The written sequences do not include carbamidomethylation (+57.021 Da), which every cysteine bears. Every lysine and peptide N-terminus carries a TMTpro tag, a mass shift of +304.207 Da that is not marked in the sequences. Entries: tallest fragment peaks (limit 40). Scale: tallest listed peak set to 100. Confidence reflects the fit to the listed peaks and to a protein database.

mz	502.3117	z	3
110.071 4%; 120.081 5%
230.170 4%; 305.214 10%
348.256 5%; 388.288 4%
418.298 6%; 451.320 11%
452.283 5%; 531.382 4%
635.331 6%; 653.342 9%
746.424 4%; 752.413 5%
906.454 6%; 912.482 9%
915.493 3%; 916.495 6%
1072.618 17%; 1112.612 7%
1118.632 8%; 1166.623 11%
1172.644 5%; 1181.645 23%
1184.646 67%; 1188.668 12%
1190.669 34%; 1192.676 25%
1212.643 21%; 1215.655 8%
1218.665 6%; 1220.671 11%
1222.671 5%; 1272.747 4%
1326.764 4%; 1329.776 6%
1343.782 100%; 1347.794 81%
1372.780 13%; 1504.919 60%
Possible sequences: unassigned

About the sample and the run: Taxon: Rattus norvegicus. Sample details: material: hippocampus; time: aged (70 weeks old at start); tmt mix: ethanol gavage and water gavage rats; fraction: 14. Digestion: trypsin. The instrument used was Q Exactive HF.